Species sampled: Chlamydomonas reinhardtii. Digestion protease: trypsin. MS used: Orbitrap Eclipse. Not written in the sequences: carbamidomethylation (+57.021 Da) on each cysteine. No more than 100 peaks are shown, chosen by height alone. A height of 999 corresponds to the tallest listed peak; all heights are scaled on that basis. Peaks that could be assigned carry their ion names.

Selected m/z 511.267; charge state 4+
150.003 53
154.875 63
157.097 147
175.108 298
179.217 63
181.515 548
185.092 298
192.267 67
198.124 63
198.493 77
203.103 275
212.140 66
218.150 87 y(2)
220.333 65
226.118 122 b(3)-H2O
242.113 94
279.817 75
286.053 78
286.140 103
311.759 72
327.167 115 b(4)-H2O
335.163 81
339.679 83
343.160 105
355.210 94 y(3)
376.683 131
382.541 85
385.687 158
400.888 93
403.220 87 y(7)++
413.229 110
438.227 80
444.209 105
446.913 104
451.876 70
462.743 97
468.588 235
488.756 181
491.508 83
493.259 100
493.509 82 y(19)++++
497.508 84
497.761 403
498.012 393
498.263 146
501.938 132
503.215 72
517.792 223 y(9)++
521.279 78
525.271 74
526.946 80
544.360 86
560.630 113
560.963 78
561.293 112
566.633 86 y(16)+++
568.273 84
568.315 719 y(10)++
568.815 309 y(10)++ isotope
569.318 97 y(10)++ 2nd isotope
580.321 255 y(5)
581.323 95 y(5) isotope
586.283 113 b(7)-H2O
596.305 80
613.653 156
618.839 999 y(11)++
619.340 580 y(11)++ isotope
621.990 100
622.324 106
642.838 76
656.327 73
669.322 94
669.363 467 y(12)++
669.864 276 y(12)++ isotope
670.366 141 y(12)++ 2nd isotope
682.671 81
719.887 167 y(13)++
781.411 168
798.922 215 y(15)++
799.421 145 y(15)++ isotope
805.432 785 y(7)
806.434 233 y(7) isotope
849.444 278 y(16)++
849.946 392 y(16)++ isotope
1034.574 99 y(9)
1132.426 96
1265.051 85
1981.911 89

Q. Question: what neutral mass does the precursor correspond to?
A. That works out to 2041.039 Da: (m/z − 1.00728) × 4.

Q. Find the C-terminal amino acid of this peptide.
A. K (lysine).

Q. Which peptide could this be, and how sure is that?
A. AATTTGTTTTTTKPQPQHAK
Match confidence: 0.99